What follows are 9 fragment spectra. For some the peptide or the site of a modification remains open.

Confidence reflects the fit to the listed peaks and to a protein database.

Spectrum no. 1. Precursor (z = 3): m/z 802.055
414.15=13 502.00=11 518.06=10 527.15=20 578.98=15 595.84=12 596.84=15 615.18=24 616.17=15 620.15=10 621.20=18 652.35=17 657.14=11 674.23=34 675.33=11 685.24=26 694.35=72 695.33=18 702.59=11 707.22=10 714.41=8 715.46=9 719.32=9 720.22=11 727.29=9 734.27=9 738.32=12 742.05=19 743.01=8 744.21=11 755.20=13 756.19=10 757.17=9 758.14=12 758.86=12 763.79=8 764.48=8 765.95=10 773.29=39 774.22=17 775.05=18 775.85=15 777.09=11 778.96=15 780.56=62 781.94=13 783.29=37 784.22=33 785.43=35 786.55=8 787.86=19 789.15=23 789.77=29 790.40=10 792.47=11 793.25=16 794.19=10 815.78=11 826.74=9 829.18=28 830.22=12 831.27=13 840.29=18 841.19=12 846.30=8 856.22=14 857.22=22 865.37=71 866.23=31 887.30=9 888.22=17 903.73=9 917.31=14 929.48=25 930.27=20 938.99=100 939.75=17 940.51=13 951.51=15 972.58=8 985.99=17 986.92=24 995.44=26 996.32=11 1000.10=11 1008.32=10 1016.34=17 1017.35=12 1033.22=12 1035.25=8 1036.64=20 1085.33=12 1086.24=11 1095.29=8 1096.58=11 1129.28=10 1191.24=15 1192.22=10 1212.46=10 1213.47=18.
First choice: VSNIIFVDQPVGTGFSYSSDDR isolated at M+1 [very strong]
Share of listed intensity explained: 30%
Bonds covered: 11 of 21
Species: Ceratopteris richardii
Peak annotations: 829.18 = y7, 1033.22 = y9, 694.35 = y13 2+, 815.78 = y15 2+, 865.37 = y16 2+, 938.99 = y17 2+, 995.44 = y18 2+, 414.15 = b4, 527.15 = b5, 674.23 = b6, 773.29 = b7, 1212.46 = b11, 714.41 = b14 2+, 787.86 = b15 2+, 831.27 = b16 2+, 1000.10 = b19 2+, 675.33 = b6 M+1, 774.22 = b7 M+1, 830.22 = y7 M+1

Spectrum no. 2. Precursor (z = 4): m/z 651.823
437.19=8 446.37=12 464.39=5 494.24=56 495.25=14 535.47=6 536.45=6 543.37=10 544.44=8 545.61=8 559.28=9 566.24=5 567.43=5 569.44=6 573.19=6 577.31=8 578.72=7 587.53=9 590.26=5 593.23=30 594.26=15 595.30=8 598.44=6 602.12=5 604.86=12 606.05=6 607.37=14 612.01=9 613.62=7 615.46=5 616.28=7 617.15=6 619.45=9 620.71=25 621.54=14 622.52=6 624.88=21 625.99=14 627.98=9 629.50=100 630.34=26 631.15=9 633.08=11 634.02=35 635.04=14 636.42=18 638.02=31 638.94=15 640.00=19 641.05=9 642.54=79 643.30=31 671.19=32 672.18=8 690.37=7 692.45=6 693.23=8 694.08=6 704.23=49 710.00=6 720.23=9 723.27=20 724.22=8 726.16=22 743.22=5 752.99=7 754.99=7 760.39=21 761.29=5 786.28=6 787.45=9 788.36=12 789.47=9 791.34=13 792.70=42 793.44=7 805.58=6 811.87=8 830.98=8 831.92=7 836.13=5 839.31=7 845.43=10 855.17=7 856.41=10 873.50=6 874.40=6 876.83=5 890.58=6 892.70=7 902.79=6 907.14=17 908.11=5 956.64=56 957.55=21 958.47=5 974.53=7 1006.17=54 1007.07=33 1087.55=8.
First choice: IDLSPGTLM[+15.9949]HHDHDVGAVVVGFDR isolated at M+1 [very strong]
Share of listed intensity explained: 30%
Bonds covered: 6 of 23
Species: Ceratopteris richardii
Peak annotations: 437.19 = y3, 494.24 = y4, 593.23 = y5, 692.45 = y6, 791.34 = y7, 792.70 = y22 3+, 907.14 = b17 2+, 956.64 = b18 2+, 638.02 = b18 3+, 1006.17 = b19 2+, 671.19 = b19 3+, 704.23 = b20 3+, 845.43 = y8-NH3, 495.25 = y4 M+1, 594.26 = y5 M+1

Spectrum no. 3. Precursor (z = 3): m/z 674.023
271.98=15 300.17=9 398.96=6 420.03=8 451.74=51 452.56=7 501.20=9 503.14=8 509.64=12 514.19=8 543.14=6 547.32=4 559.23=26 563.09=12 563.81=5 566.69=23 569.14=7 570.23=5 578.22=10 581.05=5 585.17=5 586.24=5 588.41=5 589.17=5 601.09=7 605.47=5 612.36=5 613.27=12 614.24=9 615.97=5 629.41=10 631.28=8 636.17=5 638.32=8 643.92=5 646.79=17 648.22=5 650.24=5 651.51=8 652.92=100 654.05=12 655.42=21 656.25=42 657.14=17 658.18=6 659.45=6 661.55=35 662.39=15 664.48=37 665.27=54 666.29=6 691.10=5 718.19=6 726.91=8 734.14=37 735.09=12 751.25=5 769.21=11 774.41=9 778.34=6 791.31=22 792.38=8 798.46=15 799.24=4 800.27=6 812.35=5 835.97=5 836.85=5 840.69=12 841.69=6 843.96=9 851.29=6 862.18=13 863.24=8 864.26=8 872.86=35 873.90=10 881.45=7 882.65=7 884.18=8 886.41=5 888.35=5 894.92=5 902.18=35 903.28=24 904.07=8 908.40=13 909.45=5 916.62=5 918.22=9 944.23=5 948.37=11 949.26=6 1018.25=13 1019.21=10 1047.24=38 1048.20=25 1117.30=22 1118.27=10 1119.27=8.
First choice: GAANVDYTLLVPSSGAGITGR isolated at M+1 [weak]
Peak annotations: 503.14 = y5, 631.28 = y7, 718.19 = y8, 902.18 = y10, 451.74 = y10 2+, 501.20 = y11 2+, 665.27 = y14 2+, 691.10 = b7, 1018.25 = b10, 509.64 = b10 2+, 1117.30 = b11, 559.23 = b11 2+, 843.96 = b18 2+, 903.28 = y10 M+1, 1019.21 = b10 M+1, 1118.27 = b11 M+1

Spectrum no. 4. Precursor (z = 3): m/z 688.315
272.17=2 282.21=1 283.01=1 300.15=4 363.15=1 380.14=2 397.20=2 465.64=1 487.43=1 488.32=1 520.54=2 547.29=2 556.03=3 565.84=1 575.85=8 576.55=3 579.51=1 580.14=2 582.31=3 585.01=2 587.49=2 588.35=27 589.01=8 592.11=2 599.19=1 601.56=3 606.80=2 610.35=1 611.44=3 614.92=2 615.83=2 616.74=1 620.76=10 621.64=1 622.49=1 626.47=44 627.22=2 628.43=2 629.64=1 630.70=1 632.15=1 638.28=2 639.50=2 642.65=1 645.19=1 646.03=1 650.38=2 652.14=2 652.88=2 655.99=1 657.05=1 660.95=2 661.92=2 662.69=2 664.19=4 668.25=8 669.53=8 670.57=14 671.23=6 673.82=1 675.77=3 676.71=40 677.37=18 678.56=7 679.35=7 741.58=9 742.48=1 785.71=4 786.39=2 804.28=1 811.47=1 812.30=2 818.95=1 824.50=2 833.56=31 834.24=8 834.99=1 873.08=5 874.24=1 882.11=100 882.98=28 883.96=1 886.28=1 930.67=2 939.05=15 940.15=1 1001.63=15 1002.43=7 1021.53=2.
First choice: ANNPPSPTDEHPEYQTHK isolated at M+1 [very strong]
Share of listed intensity explained: 47%
Bonds covered: 7 of 17
Peak annotations: 676.71 = y5, 520.54 = y8 2+, 585.01 = y9 2+, 741.58 = y12 2+, 833.56 = y14 2+, 882.11 = y15 2+, 939.05 = y16 2+, 626.47 = y16 3+, 300.15 = b3, 575.85 = y9-H2O 2+

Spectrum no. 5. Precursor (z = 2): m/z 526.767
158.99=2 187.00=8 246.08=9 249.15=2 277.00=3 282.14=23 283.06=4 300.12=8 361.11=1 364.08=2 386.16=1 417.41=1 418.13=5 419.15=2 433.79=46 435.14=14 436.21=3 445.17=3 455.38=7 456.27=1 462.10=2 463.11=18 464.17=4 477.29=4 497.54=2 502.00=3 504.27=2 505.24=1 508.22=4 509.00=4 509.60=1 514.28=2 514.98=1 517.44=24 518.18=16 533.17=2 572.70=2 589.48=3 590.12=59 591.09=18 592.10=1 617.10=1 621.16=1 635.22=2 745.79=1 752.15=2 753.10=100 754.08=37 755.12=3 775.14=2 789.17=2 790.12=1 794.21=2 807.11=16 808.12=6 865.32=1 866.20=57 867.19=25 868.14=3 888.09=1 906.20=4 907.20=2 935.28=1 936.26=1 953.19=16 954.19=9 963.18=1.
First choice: VSIYGN[+0.9840]GDVK [very strong]
Share of listed intensity explained: 85%
Bonds covered: 7 of 9
Peak annotations: 246.08 = y2, 418.13 = y4, 590.12 = y6, 753.10 = y7, 866.20 = y8, 433.79 = y8 2+, 953.19 = y9, 477.29 = y9 2+, 187.00 = b2, 300.12 = b3, 463.11 = b4, 635.22 = b6, 807.11 = b8, 906.20 = b9, 282.14 = b3-H2O, 445.17 = b4-H2O, 502.00 = b5-H2O, 789.17 = b8-H2O, 158.99 = a2, 435.14 = a4, 517.44 = precursor-H2O 2+, 419.15 = y4 M+1, 464.17 = b4 M+1, 591.09 = y6 M+1, 754.08 = y7 M+1, 808.12 = b8 M+1, 867.19 = y8 M+1, 907.20 = b9 M+1, 954.19 = y9 M+1

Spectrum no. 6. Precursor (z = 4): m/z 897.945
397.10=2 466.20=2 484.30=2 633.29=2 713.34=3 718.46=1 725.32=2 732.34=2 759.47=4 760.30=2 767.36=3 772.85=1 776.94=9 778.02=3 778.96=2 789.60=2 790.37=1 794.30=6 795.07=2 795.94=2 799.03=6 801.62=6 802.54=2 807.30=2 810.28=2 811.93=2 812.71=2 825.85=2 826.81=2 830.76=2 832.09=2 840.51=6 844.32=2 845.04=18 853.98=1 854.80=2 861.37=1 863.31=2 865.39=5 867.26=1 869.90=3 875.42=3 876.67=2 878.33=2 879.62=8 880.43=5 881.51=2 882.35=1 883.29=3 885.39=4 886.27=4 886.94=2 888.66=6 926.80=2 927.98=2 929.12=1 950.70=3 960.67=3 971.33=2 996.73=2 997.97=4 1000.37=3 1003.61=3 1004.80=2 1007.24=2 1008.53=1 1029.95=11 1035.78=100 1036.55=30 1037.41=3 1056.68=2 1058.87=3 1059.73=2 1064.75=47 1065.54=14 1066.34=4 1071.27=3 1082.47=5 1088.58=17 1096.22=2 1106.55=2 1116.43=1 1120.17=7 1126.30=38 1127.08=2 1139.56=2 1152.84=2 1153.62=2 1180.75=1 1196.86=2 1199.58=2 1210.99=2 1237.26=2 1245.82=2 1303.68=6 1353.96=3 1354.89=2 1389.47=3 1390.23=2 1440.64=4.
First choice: LVLASPETATDADYAAVLGVIGHEYFHNWTGNR isolated at M+1 [weak]; alternatively LVLASPETATDADYAAVIGVIGHEYFHNWTGNR isolated at M+1 [very weak]
I/L variants: identical fragment masses.
Peak annotations, taking the likeliest candidate: 950.70 = y16 2+, 1071.27 = y19 2+, 1088.58 = y30 3+, 1126.30 = y31 3+, 484.30 = b5, 845.04 = b17 2+, 1029.95 = y28-NH3 3+ or y28-H2O 3+, 1035.78 = y18 2+ or y28 3+, 1064.75 = b22 2+ or y29 3+

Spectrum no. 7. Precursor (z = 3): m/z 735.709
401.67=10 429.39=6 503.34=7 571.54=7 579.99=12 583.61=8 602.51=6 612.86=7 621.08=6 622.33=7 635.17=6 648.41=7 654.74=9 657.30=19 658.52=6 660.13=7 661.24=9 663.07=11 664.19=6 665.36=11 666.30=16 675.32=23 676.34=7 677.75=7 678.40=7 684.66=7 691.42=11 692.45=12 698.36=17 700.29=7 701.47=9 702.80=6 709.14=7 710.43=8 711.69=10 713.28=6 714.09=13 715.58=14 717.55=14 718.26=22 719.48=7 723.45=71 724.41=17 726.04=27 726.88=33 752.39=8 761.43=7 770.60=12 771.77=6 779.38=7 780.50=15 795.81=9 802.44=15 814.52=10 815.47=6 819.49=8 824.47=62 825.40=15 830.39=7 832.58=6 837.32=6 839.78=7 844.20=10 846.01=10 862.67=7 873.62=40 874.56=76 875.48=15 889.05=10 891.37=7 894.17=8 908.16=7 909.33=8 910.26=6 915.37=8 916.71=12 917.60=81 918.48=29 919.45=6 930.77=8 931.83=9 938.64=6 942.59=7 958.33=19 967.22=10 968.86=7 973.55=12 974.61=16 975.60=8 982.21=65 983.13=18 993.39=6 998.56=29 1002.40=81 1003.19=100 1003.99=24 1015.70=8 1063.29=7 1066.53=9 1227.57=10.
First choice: LQSQPEHQDLILHFVEDR isolated at M+1 [very strong]
Share of listed intensity explained: 18%
Bonds covered: 10 of 17
Species: Ceratopteris richardii
Peak annotations: 665.36 = y5, 802.44 = y6, 915.37 = y7, 571.54 = y9 2+, 874.56 = y14 2+, 583.61 = y14 3+, 938.64 = y15 2+, 982.21 = y16 2+, 770.60 = b13 2+, 844.20 = b14 2+, 958.33 = b16 2+, 1015.70 = b17 2+, 666.30 = b6-NH3, 579.99 = b10-H2O 2+

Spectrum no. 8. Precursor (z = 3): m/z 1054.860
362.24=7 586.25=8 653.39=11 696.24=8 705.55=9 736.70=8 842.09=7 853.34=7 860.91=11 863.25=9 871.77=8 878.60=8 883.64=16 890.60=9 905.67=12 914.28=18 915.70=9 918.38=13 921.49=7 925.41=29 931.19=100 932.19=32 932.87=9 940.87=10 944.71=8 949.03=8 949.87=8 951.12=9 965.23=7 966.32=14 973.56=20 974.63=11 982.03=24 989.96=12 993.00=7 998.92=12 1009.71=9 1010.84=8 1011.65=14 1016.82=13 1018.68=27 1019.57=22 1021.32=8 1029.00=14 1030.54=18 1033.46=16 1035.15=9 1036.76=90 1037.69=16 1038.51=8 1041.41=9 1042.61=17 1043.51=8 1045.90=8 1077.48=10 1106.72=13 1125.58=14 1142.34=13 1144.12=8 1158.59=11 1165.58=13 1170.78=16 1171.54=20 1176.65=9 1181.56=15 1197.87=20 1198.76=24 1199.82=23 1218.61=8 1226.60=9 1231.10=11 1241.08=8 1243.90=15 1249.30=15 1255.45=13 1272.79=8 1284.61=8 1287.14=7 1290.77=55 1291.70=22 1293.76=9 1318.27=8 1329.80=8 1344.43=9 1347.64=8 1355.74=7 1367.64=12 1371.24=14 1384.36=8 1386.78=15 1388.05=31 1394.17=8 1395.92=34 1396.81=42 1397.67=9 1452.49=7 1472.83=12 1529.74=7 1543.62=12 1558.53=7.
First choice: EEIPIWIADYVLGSYGTGAIM[+15.9949]AVPAHDTR isolated at M+1 [weak]
Peak annotations: 696.24 = y6, 1355.74 = y13, 1197.87 = y23 2+, 1290.77 = y24 2+, 1395.92 = y26 2+, 931.19 = y26 3+, 1452.49 = y27 2+, 1329.80 = b11, 1018.68 = b19 2+, 1009.71 = b19-H2O 2+, 860.91 = y17 2+ or y24 3+

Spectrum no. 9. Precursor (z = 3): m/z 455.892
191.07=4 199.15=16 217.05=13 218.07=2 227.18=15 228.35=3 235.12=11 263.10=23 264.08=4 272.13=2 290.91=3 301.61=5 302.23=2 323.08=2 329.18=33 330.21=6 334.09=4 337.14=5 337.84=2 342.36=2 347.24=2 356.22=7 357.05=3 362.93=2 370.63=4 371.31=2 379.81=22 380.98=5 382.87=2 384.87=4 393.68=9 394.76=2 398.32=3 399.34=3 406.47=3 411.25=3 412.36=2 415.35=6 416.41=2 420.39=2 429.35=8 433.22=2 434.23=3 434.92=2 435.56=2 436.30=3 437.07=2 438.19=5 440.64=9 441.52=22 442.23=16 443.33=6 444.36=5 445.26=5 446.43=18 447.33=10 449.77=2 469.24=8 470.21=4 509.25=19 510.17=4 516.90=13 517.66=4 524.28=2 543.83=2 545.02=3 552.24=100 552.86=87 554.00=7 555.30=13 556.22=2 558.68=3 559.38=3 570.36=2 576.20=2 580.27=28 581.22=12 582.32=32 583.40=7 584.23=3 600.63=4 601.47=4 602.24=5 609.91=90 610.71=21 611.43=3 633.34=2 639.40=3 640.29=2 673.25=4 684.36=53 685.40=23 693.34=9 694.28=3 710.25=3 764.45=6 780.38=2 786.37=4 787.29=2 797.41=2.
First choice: FDAMHAIAGAYAK [very strong]
Share of listed intensity explained: 36%
Bonds covered: 7 of 12
Species: Ceratopteris richardii
Peak annotations: 509.25 = y5, 580.27 = y6, 693.34 = y7, 764.45 = y8, 516.90 = y10 2+, 552.24 = y11 2+, 609.91 = y12 2+, 263.10 = b2, 334.09 = b3, 602.24 = b5, 673.25 = b6, 786.37 = b7, 393.68 = b7 2+, 429.35 = b8 2+, 235.12 = a2, 510.17 = y5 M+1, 581.22 = y6 M+1, 694.28 = y7 M+1, 787.29 = b7 M+1

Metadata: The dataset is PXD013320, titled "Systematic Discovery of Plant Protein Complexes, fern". Sample from Ceratopteris richardii. Digestion of the proteins employed trypsin. For these measurements the instrument was Orbitrap Fusion. Fragments were measured at unit resolution, so match them within 0.5 m/z.